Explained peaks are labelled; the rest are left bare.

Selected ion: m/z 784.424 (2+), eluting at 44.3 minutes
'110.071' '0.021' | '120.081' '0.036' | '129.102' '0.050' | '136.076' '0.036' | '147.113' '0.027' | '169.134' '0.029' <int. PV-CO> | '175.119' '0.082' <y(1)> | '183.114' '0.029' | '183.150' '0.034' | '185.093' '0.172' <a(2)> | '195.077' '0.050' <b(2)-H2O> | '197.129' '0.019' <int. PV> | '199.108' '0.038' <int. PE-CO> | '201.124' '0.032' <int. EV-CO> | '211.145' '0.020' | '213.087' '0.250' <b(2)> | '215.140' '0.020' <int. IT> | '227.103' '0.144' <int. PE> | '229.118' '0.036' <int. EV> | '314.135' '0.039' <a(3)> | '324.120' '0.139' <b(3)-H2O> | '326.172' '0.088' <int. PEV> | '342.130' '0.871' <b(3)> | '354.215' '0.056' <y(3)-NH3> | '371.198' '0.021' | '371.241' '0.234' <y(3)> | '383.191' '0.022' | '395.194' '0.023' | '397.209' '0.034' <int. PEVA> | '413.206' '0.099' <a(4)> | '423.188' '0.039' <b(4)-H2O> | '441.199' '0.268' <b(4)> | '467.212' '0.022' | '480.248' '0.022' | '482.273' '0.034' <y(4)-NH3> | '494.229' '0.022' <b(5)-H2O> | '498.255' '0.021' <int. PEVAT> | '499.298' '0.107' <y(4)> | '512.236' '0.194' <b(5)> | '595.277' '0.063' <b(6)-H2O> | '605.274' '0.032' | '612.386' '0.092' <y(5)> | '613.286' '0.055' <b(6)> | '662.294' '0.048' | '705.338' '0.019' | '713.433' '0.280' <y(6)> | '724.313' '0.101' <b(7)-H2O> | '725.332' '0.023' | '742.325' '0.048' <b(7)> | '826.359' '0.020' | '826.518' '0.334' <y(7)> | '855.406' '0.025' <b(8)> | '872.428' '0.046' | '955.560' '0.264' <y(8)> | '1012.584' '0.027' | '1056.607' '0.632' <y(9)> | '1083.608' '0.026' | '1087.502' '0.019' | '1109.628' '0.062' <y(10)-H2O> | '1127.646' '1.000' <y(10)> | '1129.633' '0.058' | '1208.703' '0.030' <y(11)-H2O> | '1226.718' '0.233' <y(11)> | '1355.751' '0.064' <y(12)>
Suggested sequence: DPEVATEITLQPVR
Confidence: 0.90
Modified residues: none | Theoretical neutral mass: 1566.8253 Da | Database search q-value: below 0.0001 | Source protein: Uroporphyrinogen decarboxylase (FUG_LOCUS580641, A0A2H3FUA0) | Location: 55-68 | Observed mass: 1566.833 Da | Order not shown by the fragments: D1-P2, P12-V13

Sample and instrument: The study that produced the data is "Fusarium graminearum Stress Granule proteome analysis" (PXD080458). In terms of species, the sample is from Fusarium graminearum. Conditions of this sample: extract: stress granule-enriched fraction. Proteins were subjected to digestion with trypsin. MS used: Q Exactive.